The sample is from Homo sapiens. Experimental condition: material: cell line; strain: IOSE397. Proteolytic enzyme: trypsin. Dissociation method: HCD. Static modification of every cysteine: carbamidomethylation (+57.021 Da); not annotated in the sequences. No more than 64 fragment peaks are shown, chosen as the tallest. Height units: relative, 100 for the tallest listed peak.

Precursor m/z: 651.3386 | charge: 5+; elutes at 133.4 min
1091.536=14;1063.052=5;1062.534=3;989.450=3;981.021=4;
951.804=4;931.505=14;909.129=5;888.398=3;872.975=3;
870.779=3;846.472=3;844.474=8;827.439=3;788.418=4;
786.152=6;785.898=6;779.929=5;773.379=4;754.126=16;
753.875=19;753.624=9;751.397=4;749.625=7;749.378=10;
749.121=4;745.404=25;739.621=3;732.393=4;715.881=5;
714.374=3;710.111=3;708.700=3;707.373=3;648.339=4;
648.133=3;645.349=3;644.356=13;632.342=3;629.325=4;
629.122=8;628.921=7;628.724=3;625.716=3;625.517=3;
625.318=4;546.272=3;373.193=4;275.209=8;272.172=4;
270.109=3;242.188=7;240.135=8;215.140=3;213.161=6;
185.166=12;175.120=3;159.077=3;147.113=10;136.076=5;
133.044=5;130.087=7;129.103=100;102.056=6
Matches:
1) LKGTEDEVEKYSESVKEAQEKLEQAEKK, good
Elemental formula: C139H230N36O53
Precursor mass error: +4.8 ppm
Explained intensity: 45%
Bond coverage: 13 of 27
From protein: Tropomyosin beta chain (TPM2, P07951)
Residues: 50-77
Fragment assignments: imm E (102.056), y1-18 (129.103), y1-17 (130.087), imm Y (136.076), y1 (147.113), b2 (242.188), y2 (275.209), y27(5+) (628.724), y27(5+) M+1 (628.921), y27(5+) M+2 (629.122), y27(5+) M+3 (629.325), y12-17(2+) (707.373), y18(3+) (708.700), y6-18 (714.374), y12(2+) (715.881), y6 (732.393), y19(3+) (751.397), b7 (773.379), y13(2+) (779.929), y21(3+) (827.439), y15(2+) (872.975), y24(3+) (951.804), y17(2+) (981.021), y18(2+) (1062.534)